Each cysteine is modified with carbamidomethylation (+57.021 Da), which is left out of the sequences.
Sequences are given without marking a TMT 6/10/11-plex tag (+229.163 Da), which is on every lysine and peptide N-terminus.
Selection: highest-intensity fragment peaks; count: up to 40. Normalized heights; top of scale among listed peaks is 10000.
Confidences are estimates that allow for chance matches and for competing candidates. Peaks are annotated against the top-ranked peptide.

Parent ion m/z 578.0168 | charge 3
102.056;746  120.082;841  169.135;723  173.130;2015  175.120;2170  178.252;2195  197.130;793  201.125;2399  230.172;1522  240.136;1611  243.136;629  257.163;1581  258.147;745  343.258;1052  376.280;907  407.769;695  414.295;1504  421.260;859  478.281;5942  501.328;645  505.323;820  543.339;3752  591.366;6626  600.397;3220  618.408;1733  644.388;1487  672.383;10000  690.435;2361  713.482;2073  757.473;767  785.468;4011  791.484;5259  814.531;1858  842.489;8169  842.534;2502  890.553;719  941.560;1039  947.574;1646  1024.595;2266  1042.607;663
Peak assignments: imm. E 102.056, imm. F 120.082, VT-CO internal 173.130, y1+ 175.120, VT internal 201.125, intact tag 230.172, GVT-H2O internal 240.136, EL internal 243.136, y2-NH3+ 257.163, GVT internal 258.147, b1+ 343.258, b2+ 414.295, y3+ 421.260, y4+ 478.281, b3+ 543.339, y5+ 591.366, a4+ 644.388, b4+ 672.383, y6+ 690.435, a5+ 757.473, b5+ 785.468, y7+ 791.484, b6+ 842.489, y8+ 890.553, b7+ 941.560, y9+ 947.574, b8-H2O+ 1024.595, b8+ 1042.607
Ranking: {"LAEELGVTVLGFVR": 0.99}
Monoisotopic mass: 1731.0134 Da | Precursor mass error: +8.8 ppm | Matched intensity: 80% | Bonds covered: 12 of 13 | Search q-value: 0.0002 | From protein: Sulfur carrier protein FdhD (fdhD, B8FZL9) | Protein positions: 237-250 | Neutral mass: 1731.029 Da

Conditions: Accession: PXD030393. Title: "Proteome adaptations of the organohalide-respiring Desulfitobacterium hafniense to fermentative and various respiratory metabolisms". The sample was taken from Desulfitobacterium hafniense DCB-2. Sample details: strain: DCB-2; material: cells; extract: OFF-Gel peptide fraction; fraction: 02. Proteolytic enzyme: trypsin. Setup: Orbitrap Fusion Lumos, HCD.